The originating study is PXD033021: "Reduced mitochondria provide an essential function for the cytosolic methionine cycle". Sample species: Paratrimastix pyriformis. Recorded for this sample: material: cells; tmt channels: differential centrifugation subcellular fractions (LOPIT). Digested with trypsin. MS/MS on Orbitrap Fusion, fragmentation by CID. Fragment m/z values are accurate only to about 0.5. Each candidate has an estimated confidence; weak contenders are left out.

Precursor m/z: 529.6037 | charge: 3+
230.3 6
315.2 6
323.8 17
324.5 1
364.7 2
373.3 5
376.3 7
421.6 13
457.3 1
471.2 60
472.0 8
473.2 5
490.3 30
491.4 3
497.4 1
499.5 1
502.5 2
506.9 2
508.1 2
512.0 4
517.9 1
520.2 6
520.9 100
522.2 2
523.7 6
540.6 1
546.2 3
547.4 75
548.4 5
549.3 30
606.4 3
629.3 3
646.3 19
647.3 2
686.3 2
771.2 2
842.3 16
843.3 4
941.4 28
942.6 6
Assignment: HC[Carbamidomethyl]NLDMAVVGNK[TMT6plex] (prob. 99%)
Calculated monoisotopic mass: 1585.7908 Da
Precursor error: -0.9 ppm
From protein: 60S ribosomal protein L9 (PAPYR_7380, A0ABQ8UD58)
Protein's organism: Paratrimastix pyriformis
Measured neutral mass: 1585.789 Da
Order not shown by the fragments: H1-M6
Marked peaks: 520.9 [b9^2+], 547.4 [y3], 471.2 [b8^2+], 549.3 [b10^2+], 490.3 [y2], 941.4 [b8], 646.3 [y4], 323.8 [y4^2+], 842.3 [b7], 421.6 [b7^2+], 376.3 [y1], 942.6 [b8 isotope], 373.3 [y5^2+], 548.4 [y3 isotope], 843.3 [b7 isotope], 606.4 [b11^2+], 629.3 [y4-NH3], 491.4 [y2 isotope], 647.3 [y4 isotope], 771.2 [b6]